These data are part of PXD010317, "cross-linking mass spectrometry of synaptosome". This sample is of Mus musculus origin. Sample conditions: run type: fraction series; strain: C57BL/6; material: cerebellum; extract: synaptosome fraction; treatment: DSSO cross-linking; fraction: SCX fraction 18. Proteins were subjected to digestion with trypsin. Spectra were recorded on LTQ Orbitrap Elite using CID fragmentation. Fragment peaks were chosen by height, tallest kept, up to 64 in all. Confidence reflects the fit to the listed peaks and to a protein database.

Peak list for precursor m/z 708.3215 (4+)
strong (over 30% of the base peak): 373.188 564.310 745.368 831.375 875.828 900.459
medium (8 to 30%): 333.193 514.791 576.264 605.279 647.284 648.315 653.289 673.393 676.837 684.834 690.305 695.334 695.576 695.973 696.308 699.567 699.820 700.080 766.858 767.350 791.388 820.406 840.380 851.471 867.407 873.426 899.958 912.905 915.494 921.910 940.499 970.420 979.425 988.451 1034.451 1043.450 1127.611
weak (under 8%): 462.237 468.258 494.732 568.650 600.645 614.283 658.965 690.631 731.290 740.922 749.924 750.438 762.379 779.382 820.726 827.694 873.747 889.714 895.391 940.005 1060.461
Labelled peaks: y2 +WK at 333.193; y3 +E at 462.237; y4 +W at 648.315; y5 +P at 745.368; y6 +Q at 873.426; y7 +D at 988.451; y7(2+) at 494.732; y8(2+) +Y at 576.264; b3 +ESR at 373.188; b10(2+) at 614.283; b14(2+) at 840.380; b15(2+) +Y at 921.910; b16(2+) +D at 979.425; b16(3+) at 653.289; b17(2+) +Q at 1043.450; b17(3+) at 695.973; b21(3+) at 895.391; y10-H2O(2+) at 696.308; b4-H2O at 468.258; b6-NH3 at 695.334; b10-H2O(2+) at 605.279; b13-H2O(2+) at 766.858; b13-NH3(2+) at 767.350; b14-H2O(2+) at 831.375; b15-H2O(2+) at 912.905; b16-H2O(2+) at 970.420; b17-H2O(2+) at 1034.451; PPEEYD internal at 731.290
Best hit: ESRLPEDDERPPEEYDQPWEWK
Confidence: 90%
Elemental formula: C125H176N32O44; Calculated mass: 2829.2518 Da; Cleavages seen: 10 of 21; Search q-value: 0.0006; Protein match: SH2 domain-containing adapter protein F (Shf, Q8CG80); Precursor neutral mass: 2829.257 Da